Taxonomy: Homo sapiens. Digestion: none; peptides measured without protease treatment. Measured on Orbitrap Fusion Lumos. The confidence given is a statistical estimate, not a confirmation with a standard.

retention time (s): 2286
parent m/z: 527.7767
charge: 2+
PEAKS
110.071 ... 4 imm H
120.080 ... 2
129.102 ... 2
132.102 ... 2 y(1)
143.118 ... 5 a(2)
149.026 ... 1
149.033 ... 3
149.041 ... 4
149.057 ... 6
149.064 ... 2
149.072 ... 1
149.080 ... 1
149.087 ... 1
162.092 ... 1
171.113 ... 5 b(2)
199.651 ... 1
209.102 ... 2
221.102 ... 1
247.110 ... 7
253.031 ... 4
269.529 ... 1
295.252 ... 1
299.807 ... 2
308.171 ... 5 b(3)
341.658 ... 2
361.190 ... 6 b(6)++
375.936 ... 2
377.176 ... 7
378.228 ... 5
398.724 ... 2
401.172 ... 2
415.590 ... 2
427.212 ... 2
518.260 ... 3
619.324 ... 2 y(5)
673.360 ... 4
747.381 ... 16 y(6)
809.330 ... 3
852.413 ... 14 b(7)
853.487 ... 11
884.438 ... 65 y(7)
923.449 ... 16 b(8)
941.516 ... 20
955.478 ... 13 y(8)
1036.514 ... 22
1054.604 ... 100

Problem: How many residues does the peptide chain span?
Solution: Its length is 9 residues.

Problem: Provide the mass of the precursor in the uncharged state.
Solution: The neutral mass is 1053.539 Da, from (m/z − 1.00728) × 2.

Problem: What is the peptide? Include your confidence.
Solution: VAHQREMAL - secure

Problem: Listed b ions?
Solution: b2, b3, b6, b7 and b8.

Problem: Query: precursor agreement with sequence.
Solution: The theoretical m/z is 527.7768, which gives an error of -0.1 ppm.

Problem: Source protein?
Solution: Serine/threonine-protein kinase ATR (ATR, Q13535), residues 964 to 972.

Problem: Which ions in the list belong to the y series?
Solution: y1, y5, y6, y7 and y8.